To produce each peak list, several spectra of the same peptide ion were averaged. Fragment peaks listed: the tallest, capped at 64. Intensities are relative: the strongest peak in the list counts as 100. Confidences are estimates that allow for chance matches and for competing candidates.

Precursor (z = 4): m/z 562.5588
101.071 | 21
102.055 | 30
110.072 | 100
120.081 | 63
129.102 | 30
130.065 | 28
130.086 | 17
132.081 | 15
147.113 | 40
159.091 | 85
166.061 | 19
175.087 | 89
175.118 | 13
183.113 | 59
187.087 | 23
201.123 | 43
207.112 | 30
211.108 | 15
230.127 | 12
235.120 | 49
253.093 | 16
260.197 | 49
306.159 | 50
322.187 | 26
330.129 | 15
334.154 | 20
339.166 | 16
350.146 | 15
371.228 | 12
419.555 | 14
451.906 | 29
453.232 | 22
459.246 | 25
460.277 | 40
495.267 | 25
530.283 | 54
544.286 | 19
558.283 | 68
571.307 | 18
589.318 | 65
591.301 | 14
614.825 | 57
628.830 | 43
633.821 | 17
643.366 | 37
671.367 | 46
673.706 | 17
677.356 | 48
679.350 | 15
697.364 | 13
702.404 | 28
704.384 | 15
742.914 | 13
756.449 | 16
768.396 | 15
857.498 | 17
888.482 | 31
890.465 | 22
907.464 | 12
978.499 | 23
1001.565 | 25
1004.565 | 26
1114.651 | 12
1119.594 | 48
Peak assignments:
- 101.071: imm Q
- 102.055: a1+
- 110.072: imm H
- 129.102: y1-H2O+
- 130.086: y1-NH3+
- 147.113: y1+
- 159.091: imm W
- 201.123: a2+
- 211.108: b2-H2O+
- 260.197: y2+
- 322.187: int. AHL
- 330.129: int. EAE
- 339.166: b3-H2O+
- 371.228: y3-H2O+
- 460.277: y4+
- 495.267: b4-H2O+
- 571.307: y5-H2O+
- 589.318: y5+
- 614.825: b11-H2O++
- 671.367: b12-H2O++
- 673.706: y17+++
- 679.350: b6-H2O+
- 697.364: b6+
- 702.404: y6+
- 888.482: y7+
- 907.464: b8-H2O+
- 978.499: b9-H2O+
- 1001.565: y8+
- 1114.651: y9+
Shortlist:
* EVQRPSIDAHLLWLEAELK [firm]
Elemental formula: C102H163N27O30 | Matched intensity: 47% | Residues whose order the peaks leave open: E1-V2, Q3-S6, I7-H10, A16-E17

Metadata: Organism of origin: Escherichia coli. Precursors were fragmented using HCD.